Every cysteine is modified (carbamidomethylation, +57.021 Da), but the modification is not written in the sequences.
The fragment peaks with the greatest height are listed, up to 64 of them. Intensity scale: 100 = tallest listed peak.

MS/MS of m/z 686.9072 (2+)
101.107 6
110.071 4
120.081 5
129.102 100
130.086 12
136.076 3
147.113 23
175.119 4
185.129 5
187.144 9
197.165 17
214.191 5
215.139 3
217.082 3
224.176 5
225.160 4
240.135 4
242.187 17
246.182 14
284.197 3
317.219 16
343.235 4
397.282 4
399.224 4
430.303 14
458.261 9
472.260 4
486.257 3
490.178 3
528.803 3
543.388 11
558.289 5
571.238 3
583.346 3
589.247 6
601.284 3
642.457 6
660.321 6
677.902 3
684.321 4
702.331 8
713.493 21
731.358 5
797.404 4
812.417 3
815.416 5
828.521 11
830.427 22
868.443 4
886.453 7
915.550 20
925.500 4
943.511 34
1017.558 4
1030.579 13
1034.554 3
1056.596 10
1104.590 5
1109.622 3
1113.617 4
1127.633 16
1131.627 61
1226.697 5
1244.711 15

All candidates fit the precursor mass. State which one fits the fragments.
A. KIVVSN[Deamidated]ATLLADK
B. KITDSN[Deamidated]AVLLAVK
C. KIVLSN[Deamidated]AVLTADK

Answer: B
Matched fragment ions of the b and y series: 5 for A, 24 for B and 5 for C.

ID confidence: firm
Peak assignments:
- a1, 101.107
- y1-H2O, 129.102
- y1-NH3, 130.086
- y1, 147.113
- int(LA), 185.129
- int(IT-CO), 187.144
- a2, 214.191
- int(IT), 215.139
- int(TD), 217.082
- b2-H2O, 224.176
- b2-NH3, 225.160
- b2, 242.187
- y2, 246.182
- int(AVL), 284.197
- y3, 317.219
- b3, 343.235
- int(AVLL), 397.282
- int(N[Deamidated]AVL), 399.224
- y4, 430.303
- b4, 458.261
- b9^2, 472.260
- b10^2, 528.803
- y5, 543.388
- y6, 642.457
- b6, 660.321
- precursor-H2O^2, 677.902
- y7, 713.493
- b7, 731.358
- b8-H2O, 812.417
- y8, 828.521
- b8, 830.427
- y9, 915.550
- b9-H2O, 925.500
- b9, 943.511
- y10, 1030.579
- b10, 1056.596
- b11-H2O, 1109.622
- y11-H2O, 1113.617
- b11, 1127.633
- y11, 1131.627
- b12, 1226.697
- y12, 1244.711